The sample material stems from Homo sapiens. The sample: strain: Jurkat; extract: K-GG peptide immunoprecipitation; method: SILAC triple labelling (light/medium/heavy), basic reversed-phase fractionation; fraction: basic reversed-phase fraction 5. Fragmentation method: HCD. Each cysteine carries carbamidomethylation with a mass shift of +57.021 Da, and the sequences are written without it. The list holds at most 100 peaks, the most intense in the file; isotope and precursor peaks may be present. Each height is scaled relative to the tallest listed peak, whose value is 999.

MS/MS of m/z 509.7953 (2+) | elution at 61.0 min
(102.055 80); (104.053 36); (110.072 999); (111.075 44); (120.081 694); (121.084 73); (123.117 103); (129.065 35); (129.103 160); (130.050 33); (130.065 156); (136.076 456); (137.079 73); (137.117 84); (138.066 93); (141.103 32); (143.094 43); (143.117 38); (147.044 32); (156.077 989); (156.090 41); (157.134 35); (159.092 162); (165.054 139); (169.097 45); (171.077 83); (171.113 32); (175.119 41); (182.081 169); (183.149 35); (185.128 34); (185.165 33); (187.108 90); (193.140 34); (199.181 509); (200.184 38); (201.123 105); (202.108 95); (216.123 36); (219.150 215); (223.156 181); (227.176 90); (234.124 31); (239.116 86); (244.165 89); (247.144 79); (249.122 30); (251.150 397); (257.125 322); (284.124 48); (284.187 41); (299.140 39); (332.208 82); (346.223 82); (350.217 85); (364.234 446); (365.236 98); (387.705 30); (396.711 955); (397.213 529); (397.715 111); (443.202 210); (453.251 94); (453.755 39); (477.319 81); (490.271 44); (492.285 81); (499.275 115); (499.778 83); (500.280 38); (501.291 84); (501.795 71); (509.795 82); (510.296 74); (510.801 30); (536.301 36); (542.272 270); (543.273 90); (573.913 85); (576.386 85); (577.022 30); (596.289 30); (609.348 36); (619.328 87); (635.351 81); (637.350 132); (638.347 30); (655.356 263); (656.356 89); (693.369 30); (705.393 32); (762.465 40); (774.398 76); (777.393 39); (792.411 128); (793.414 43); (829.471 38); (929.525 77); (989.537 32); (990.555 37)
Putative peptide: LLHLVWTH [confident, 99%]
Elemental formula: C50H75N13O10 | Theoretical neutral mass: 1017.5760 Da | From protein: Ubiquitin carboxyl-terminal hydrolase 22 (USP22, Q9UPT9) | Location: 244-251 | Organism: Homo sapiens
Peak labels:
156.077: y1
257.125: y2
443.202: y3
542.272: y4
655.356: y5
792.411: y6
396.711: y6^2+
453.251: y7^2+
227.176: b2
364.234: b3
477.319: b4
576.386: b5
762.465: b6
138.066: y1-18
239.116: y2-18
637.350: y5-18
774.398: y6-18
387.705: y6-18^2+
346.223: b3-18
199.181: a2
509.795: parent^2+
223.156: internal LH-28
251.150: internal LH
350.217: internal HLV
536.301: internal HLVW
110.072: H immonium
159.092: W immonium
111.075: H immonium 13C
200.184: a2 13C
365.236: b3 13C
397.213: y6^2+ 13C
397.715: y6^2+ 13C2
453.755: y7^2+ 13C
510.296: parent^2+ 13C
510.801: parent^2+ 13C2
543.273: y4 13C
638.347: y5-18 13C
656.356: y5 13C
793.414: y6 13C